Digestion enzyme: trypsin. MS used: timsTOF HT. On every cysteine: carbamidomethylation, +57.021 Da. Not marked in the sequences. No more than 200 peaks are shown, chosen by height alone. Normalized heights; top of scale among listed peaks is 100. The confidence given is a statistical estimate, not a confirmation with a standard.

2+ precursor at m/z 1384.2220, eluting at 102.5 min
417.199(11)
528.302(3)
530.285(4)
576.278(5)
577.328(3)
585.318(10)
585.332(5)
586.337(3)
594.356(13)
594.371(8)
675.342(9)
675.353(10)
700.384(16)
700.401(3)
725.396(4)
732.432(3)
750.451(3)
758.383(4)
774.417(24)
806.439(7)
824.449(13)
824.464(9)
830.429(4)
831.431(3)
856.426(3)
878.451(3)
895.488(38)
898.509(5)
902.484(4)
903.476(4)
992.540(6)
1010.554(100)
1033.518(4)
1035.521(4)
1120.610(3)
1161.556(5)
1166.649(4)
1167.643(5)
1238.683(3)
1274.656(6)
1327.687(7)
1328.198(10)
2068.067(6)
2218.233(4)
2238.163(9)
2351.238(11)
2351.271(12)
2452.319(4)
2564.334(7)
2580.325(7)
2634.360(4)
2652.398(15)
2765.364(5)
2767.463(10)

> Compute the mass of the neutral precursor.
Using (m/z − 1.00728) × 2, the mass is 2766.429 Da.

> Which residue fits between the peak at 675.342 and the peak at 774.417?
Difference 99.075, in line with valine (V) (residue mass 99.068).

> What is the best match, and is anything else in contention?
AVNYGAVVGAMGALQQAGVPNVGLITEAP
ID confidence: near certain

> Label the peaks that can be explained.
1010.554	y10
895.488	y9-H2O
774.417	b8
700.384	y7
2652.398	b28
2351.238	b25
417.199	y4
2767.463	precursor
2238.163	b24
675.342	b7
2564.334	b27-NH3
2580.325	y27-NH3
992.540	y10-H2O
2068.067	b22
1274.656	b14
576.278	b6
1161.556	b13
1167.643	y12 isotope
530.285	y5
1033.518	b11
1166.649	y12
2452.319	b26
902.484	b10
2634.360	b28-H2O

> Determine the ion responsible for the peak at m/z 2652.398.
The signal at m/z 2652.398 corresponds to b28, namely the first 28 residues (AVNYGAVVGAMGALQQAGVPNVGLITEA), charge 1+.